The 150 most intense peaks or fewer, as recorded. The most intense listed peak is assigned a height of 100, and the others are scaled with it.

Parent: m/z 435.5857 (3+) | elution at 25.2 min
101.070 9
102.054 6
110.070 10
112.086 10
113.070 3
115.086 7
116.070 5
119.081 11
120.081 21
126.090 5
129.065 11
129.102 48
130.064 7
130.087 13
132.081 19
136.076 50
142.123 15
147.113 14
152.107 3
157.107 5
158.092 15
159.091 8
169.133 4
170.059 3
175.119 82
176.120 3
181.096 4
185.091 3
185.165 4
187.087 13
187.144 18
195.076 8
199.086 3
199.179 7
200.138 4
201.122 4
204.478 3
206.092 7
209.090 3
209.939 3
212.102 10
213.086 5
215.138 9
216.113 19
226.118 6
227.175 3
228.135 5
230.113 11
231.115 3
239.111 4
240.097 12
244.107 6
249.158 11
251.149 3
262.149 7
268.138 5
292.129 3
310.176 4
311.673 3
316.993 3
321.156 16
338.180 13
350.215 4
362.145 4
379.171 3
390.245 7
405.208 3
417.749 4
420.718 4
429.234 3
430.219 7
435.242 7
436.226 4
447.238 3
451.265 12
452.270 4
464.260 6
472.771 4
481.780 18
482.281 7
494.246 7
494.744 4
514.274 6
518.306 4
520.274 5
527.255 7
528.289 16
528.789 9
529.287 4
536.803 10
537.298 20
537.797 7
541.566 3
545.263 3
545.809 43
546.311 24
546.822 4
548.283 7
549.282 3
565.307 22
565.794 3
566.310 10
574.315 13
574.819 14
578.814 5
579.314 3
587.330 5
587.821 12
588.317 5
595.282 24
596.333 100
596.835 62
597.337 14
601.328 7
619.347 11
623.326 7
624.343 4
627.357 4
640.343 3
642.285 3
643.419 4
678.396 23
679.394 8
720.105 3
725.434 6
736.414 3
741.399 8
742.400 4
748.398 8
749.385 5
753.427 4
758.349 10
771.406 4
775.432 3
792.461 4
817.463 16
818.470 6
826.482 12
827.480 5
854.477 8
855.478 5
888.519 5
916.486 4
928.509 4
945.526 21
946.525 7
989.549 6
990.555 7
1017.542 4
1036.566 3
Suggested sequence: ITQQRLNLYR
Confidence in the match: 0.99
Monoisotopic mass: 1303.7361 Da
Precursor error: -0.6 ppm
Bond coverage: 9 of 9
Assigned peaks: 596.333 = y9^2, 175.119 = y1, 596.835 = y9^2+i, 136.076 = Imm-Y, 545.809 = y8^2, 546.311 = y8^2+i, 678.396 = y5, 565.307 = y4, 945.526 = y7-NH3, 537.298 = y8-NH3^2, 481.780 = y7^2, 187.144 = a2, 321.156 = y2-NH3, 817.463 = y6-NH3, 158.092 = y1-NH3, 597.337 = y9^2+2i, 338.180 = y2, 826.482 = a7, 451.265 = y3, 587.821 = y9-NH3^2, 230.113 = int(TQ), 566.310 = y4+i, 112.086 = Imm-R-NH3, 212.102 = int(TQ-H2O), 215.138 = b2, 101.070 = Imm-Q, 679.394 = y5+i, 854.477 = b7, 548.283 = y4-NH3, 482.281 = y7^2+i, 537.797 = y8-NH3^2+i, 946.525 = y7-NH3+i, 514.274 = int(TQQR), 818.470 = y6-NH3+i, 587.330 = y9-H2O^2, 827.480 = a7+i, 157.107 = y1-H2O, 228.135 = int(LN), 855.478 = b7+i, 452.270 = y3+i, 417.749 = y6^2, 627.357 = b5, 200.138 = int(LN-CO), 231.115 = int(TQ)+i, 549.282 = y4-NH3+i, 176.120 = y1+i

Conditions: Conditions of this sample: run type: standard. Peptides were fragmented with HCD. The peptides are synthetic standards.